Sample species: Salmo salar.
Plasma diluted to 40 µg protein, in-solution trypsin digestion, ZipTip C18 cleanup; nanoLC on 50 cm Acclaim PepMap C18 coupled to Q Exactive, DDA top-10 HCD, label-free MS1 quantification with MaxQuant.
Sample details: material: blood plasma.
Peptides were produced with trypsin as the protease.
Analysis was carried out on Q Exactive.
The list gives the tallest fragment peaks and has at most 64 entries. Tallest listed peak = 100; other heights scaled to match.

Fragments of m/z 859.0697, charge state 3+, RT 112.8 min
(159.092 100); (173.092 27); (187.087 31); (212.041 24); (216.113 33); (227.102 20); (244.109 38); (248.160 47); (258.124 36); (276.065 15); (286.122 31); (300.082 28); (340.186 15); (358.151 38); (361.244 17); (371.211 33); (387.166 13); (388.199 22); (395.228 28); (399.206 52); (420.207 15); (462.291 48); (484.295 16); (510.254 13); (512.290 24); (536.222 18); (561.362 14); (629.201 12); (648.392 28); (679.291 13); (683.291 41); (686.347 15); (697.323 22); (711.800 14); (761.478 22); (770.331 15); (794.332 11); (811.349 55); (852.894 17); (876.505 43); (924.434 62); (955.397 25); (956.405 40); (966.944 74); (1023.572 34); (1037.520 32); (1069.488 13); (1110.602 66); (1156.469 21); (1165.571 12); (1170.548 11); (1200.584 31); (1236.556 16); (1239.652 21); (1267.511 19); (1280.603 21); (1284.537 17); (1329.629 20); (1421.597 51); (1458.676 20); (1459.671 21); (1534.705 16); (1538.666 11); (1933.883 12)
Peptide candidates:
- YALPEERDSDC[Carbamidomethyl]ESFDLSVTLTK	very likely, 90%
Modified residues: carbamidomethylation on C11 | Calculated mass: 2574.1796 Da | Precursor mass error: +3.0 ppm | Cleavages seen: 10 of 21 | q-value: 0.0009 | Protein: Complement C3 (LOC106605128, A0ABM3ETF7) | Location: 1349-1370 | Organism: Salmo salar | Specificity: one end was not made by the enzyme | Stretches of unproven order: Y1-C11, T21-K22
Interpreted peaks:
y2	248.160
y3	361.244
y4	462.291
y5	561.362
y6	648.392
y7	761.478
y8	876.505
y9	1023.572
y9++	512.290
y10	1110.602
y11	1239.652
b16-H2O++	955.397
LPE internal	340.186